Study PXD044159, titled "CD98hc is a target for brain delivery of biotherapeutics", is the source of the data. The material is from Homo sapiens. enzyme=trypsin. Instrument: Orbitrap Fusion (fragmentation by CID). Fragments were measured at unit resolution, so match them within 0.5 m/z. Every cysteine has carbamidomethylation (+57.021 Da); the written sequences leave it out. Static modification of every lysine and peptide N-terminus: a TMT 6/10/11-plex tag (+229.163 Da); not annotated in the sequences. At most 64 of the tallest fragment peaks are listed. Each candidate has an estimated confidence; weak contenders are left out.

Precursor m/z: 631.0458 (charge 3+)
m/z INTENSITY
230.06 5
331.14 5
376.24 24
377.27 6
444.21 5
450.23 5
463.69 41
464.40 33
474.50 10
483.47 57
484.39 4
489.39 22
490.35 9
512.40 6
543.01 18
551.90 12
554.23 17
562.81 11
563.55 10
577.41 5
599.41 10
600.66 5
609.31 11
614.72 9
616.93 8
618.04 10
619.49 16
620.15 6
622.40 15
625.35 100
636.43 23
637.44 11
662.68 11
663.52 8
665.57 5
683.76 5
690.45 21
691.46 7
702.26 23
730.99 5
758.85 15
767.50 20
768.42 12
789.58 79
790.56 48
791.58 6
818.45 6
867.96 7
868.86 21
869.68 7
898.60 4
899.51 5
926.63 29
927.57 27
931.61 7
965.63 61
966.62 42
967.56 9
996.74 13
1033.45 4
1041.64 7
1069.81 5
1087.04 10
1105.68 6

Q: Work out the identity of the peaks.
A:
  376.24 y1
  377.27 y1 M+1
  463.69 b6 2+
  474.50 y6-H2O 2+
  483.47 y6 2+
  489.39 y2
  490.35 y2 M+1
  512.40 b7 2+
  543.01 y7-H2O 2+
  551.90 y7 2+
  562.81 b8 2+
  577.41 b3
  619.49 b9-H2O 2+ or y3-NH3
  625.35 p-H2O 3+
  636.43 y3
  637.44 y3 M+1
  690.45 b4
  691.46 b4 M+1
  702.26 b10 2+
  758.85 b11 2+
  767.50 y4
  768.42 y4 M+1
  789.58 b5
  790.56 b5 M+1
  926.63 b6
  965.63 y6
  966.62 y6 M+1

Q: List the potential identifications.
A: ALYIVHPTMFIK
Conf.: secure